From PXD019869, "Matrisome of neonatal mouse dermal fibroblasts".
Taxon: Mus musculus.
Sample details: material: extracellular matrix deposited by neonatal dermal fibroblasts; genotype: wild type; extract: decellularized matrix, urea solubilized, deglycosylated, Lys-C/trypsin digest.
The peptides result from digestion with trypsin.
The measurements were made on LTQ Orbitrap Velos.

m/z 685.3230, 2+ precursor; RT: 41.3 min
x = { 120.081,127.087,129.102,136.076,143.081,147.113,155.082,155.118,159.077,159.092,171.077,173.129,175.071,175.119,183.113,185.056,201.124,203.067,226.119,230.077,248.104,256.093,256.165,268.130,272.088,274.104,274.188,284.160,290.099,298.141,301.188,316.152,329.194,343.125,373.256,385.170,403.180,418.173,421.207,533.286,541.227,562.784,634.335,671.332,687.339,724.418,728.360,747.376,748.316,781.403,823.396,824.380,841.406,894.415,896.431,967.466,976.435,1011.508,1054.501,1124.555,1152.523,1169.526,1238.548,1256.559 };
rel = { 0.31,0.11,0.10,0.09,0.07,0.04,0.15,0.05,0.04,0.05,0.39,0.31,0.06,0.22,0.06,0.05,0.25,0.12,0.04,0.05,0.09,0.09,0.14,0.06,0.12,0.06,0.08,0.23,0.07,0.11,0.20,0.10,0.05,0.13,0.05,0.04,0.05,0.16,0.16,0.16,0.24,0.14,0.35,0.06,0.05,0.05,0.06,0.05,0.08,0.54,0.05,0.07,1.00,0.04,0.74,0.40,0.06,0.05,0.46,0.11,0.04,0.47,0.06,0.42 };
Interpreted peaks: 120.081: imm(F), 159.077: SA internal, 173.129: a2, 175.071: SD-CO internal, 175.119: y1, 183.113: b2-H2O, 185.056: SD-H2O internal, 201.124: b2, 203.067: SD internal, 256.093: DSA-H2O internal, 272.088: SDS-H2O internal, 274.104: DSA internal, 274.188: y2, 290.099: SDS internal, 298.141: b3-H2O, 316.152: b3, 373.256: y3, 385.170: b4-H2O, 403.180: b4, 533.286: y4, 634.335: y5, 781.403: y6, 896.431: y7, 967.466: y8, 1054.501: y9, 1169.526: y10, 1238.548: y11-H2O, 1256.559: y11
Top hit: LSDSADFTC[+57.0215]VVR
Certainty: 0.99
PTMs: carbamidomethylation on C9
Theoretical neutral mass: 1368.6344 Da
Explained intensity: 56%
Bonds covered: 11 of 11
Species: Mus musculus
Neutral mass: 1368.631 Da